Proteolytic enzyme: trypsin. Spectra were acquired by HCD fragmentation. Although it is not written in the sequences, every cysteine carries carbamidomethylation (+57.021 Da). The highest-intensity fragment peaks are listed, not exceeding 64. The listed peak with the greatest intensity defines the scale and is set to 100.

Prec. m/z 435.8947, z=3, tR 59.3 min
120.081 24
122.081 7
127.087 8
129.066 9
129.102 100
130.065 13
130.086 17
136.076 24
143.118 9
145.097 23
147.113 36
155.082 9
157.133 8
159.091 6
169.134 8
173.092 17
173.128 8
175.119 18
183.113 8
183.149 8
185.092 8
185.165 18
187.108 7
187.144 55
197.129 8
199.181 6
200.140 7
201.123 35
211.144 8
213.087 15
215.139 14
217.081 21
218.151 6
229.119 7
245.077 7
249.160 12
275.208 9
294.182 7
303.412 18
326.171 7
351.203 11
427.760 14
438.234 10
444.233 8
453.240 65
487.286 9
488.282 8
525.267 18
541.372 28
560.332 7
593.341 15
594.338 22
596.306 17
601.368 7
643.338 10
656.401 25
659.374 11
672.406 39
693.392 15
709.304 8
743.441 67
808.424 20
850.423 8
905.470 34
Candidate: ATDLPDVDKFGK (0.99)
Elemental formula: C58H92N14O20
Theoretical neutral mass: 1304.6612 Da
Mass error: +0.8 ppm
Backbone bonds with an ion: 6 of 11
Order not fixed by the main ion series: A1-T2, D3-L4, V7-K9, F10-G11
Fragment ions: 120.08 imm F, 129.10 y1-H2O, 130.09 y1-NH3, 145.10 a2, 147.11 y1, 155.08 b2-H2O, 173.09 b2, 187.11 y2-NH3, 326.17 internal DLP, 351.20 y3, 444.23 y8-H2O²⁺, 453.24 y8²⁺, 693.39 y6, 808.42 y7, 905.47 y8